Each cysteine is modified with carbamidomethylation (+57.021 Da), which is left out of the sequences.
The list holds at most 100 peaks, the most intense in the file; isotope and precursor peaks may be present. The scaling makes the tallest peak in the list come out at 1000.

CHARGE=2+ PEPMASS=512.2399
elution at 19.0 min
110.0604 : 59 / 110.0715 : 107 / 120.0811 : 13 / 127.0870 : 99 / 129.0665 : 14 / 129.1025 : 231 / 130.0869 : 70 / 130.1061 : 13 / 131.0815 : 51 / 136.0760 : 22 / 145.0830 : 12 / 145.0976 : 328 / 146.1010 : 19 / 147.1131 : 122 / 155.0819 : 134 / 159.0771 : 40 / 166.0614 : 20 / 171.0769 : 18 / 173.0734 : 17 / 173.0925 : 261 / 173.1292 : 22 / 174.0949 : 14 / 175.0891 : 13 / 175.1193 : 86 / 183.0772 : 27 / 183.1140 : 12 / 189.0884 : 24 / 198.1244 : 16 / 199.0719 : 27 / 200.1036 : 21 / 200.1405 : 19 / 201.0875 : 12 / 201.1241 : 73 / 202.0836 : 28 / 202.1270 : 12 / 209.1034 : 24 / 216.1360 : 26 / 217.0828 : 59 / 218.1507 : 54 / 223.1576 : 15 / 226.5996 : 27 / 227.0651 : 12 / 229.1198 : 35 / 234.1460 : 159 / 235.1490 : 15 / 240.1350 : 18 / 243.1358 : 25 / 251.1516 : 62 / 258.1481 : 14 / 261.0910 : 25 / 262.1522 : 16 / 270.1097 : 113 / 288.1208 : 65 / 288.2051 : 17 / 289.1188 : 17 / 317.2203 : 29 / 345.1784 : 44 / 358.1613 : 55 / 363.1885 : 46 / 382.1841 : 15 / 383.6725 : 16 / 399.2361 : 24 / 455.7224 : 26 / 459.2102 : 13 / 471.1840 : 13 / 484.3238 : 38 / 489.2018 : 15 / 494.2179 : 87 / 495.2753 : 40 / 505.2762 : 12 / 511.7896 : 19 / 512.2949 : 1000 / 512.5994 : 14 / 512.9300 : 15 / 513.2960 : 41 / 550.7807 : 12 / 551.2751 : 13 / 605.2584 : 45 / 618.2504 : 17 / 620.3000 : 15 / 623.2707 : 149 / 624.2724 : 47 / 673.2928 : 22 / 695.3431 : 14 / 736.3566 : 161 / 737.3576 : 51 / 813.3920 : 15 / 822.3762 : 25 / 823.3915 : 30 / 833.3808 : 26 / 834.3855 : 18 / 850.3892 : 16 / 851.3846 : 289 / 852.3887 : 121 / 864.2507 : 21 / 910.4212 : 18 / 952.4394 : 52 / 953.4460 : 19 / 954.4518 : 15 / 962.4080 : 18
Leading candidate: ATN[+0.9840]LEMESK 0.99
Modified residues: deamidation on N3 | Elemental formula: C41H70N10O18S | Error: +6.1 ppm | From protein: ATP synthase subunit beta, chloroplastic (atpB, P19366) | Measured neutral mass: 1022.465 Da
Annotation: y1-H2O at 129.1025; y1-NH3 at 130.0869; y1-H2O isotope at 130.1061; a2 at 145.0976; a2 isotope at 146.1010; y1 at 147.1131; b2-H2O at 155.0819; b2 at 173.0925; b2 isotope at 174.0949; internal TN[+0.9840]-CO at 189.0884; internal TN[+0.9840]-H2O at 199.0719; internal N[+0.9840]L-CO at 201.1241; internal N[+0.9840]L-CO isotope at 202.1270; y2-H2O at 216.1360; internal TN[+0.9840] at 217.0828; internal N[+0.9840]L at 229.1198; y2 at 234.1460; y2 isotope at 235.1490; internal LE at 243.1358; internal EM at 261.0910; b3-H2O at 270.1097; b3 at 288.1208; y3-H2O at 345.1784; internal N[+0.9840]LE at 358.1613; y3 at 363.1885; internal TN[+0.9840]LE at 459.2102; internal N[+0.9840]LEM at 489.2018; y5-H2O at 605.2584; y5 at 623.2707; y5 isotope at 624.2724; y6 at 736.3566; y6 isotope at 737.3576; y7-H2O at 833.3808; y7-H2O isotope at 834.3855; y7 at 851.3846; y7 isotope at 852.3887; y8 at 952.4394; y8 isotope at 953.4460; y8 2nd isotope at 954.4518

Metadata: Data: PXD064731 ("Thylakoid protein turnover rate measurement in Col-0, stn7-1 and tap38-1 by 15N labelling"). Sample organism: Arabidopsis thaliana. Experimental condition: strain: Col-0; genotype: wild type; treatment: 15N metabolic labelling. Proteolytic enzyme: trypsin. These are HCD spectra acquired on Orbitrap Exploris 240.